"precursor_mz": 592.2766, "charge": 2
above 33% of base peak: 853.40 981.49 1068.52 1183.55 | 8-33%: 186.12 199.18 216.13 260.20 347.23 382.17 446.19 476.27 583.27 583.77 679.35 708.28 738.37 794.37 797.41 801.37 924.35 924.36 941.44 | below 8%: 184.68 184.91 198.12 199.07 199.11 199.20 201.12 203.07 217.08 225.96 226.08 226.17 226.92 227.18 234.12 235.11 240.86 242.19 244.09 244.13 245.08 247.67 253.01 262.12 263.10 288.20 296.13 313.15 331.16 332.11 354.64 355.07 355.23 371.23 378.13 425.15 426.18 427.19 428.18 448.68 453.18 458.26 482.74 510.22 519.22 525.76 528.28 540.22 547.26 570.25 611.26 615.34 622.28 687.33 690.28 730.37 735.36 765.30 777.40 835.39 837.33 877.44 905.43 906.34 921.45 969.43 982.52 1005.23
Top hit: DSKDFDESLK
Probability: 99%
Chemical formula: C50H78N12O21 | Backbone bonds with an ion: 8 of 9 | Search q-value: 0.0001 | Precursor neutral mass: 1182.539 Da
Fragment assignments: 260.20 (y(2)+ +LK), 347.23 (y(3)+ +S), 476.27 (y(4)+ +E), 738.37 (y(6)+ +FD), 853.40 (y(7)+ +D), 981.49 (y(8)+ +K), 1068.52 (y(9)+ +S), 203.07 (b(2)+ +DS), 331.16 (b(3)+ +K), 446.19 (b(4)+ +D), 708.28 (b(6)+ +FD), 354.64 (b(6)++), 837.33 (b(7)+ +E), 924.36 (b(8)+ +S), 519.22 (b(9)++ +L), 242.19 (y(2)-H2O+), 458.26 (y(4)-H2O+), 835.39 (y(7)-H2O+), 482.74 (y(8)-NH3++), 525.76 (y(9)-H2O++), 313.15 (b(3)-H2O+), 428.18 (b(4)-H2O+), 690.28 (b(6)-H2O+), 906.34 (b(8)-H2O+), 510.22 (b(9)-H2O++), 583.27 (precursor-H2O++), 583.77 (precursor-NH3++), 1183.55 (precursor+), 198.12 (internal SK-H2O), 199.07 (internal ES-H2O), 201.12 (internal SL), 216.13 (internal SK), 217.08 (internal ES), 235.11 (internal DF-CO), 244.13 (internal KD), 245.08 (internal DE), 263.10 (internal DF), 332.11 (internal DES), 378.13 (internal DFD)

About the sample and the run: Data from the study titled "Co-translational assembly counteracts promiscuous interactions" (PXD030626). The analysed material came from Saccharomyces cerevisiae. Conditions of this sample: material: affinity pull-down eluate. Digestion protease: trypsin. Data acquired on Orbitrap Fusion Lumos. Fragment peaks have been charge-reduced to 1+ wherever their charge could be determined.